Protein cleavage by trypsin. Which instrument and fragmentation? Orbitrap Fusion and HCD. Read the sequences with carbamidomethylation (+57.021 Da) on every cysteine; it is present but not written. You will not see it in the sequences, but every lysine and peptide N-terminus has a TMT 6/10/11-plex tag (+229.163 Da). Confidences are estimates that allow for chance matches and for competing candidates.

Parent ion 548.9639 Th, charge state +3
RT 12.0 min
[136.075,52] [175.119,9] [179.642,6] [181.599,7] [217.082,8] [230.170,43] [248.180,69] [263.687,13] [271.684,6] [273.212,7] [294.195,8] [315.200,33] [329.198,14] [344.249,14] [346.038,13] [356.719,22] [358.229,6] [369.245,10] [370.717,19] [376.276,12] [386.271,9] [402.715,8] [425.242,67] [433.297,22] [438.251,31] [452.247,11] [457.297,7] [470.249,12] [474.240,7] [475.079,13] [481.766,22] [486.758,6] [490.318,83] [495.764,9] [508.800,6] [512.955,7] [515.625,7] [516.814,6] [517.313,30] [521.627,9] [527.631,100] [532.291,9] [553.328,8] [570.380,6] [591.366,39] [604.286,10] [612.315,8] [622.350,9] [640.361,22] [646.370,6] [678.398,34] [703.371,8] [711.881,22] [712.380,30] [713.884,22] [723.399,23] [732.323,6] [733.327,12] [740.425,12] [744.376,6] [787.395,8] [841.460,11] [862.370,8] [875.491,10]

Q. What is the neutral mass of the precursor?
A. Neutral mass = 3 × (m/z − 1.00728) = 1643.870 Da.

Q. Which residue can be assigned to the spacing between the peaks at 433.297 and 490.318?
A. Gap: 57.021 | Match: glycine (G) | Residue mass: 57.021

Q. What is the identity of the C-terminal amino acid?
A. Lysine, K.

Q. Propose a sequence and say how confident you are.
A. RPSSM(ox)YSTGGK
Match probability: 0.99

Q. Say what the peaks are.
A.
- y1, 376.276
- y2, 433.297
- y3, 490.318
- y4, 591.366
- y5, 678.398
- y6, 841.460
- b1, 386.271
- b4^2, 329.198
- b5^2, 402.715
- b3-NH3, 553.328
- b4-NH3, 640.361
- b5-CH4SO, 740.425
- b5-NH3, 787.395
- parent-CH4SO^3, 527.631
- immonium Y, 136.075
- intact tag, 230.170